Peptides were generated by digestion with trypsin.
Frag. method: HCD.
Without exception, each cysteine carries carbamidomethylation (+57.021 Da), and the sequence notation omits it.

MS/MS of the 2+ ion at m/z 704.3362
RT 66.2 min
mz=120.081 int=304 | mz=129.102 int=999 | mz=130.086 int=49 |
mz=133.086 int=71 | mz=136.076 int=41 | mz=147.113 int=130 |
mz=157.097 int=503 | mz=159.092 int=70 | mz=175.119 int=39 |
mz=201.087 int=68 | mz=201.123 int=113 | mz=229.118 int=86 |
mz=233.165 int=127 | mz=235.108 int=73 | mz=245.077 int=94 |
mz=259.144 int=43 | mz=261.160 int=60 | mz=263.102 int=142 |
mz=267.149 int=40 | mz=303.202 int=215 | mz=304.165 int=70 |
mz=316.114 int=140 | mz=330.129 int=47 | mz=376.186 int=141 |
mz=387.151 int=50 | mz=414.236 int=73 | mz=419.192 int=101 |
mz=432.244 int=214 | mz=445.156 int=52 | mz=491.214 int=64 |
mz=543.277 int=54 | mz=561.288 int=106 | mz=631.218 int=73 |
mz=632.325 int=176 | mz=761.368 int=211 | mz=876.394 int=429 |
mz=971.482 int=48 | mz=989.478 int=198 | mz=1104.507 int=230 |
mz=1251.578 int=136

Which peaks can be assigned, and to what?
{"120.081": "Imm-F", "129.102": "a1+", "130.086": "y1-NH3+", "147.113": "y1+", "157.097": "b1+", "201.087": "int. EA", "201.123": "int. DI-CO", "229.118": "int. DI", "235.108": "int. FD-CO", "245.077": "int. DE", "263.102": "int. FD", "303.202": "y3+", "304.165": "b2+", "316.114": "int. DEA", "330.129": "int. EAE", "376.186": "int. FDI", "387.151": "int. AEEG", "414.236": "y4-H2O+", "419.192": "b3+", "432.244": "y4+", "445.156": "int. DEAE", "491.214": "int. FDID", "543.277": "y5-H2O+", "561.288": "y5+", "632.325": "y6+", "761.368": "y7+", "876.394": "y8+", "989.478": "y9+", "1104.507": "y10+", "1251.578": "y11+"}

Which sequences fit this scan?
1) (carb)-IFDIDEAEEGVK [high]

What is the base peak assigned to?
The annotation at m/z 129.102 is a1+, which stands for the first residue (I), charge 1+, minus CO.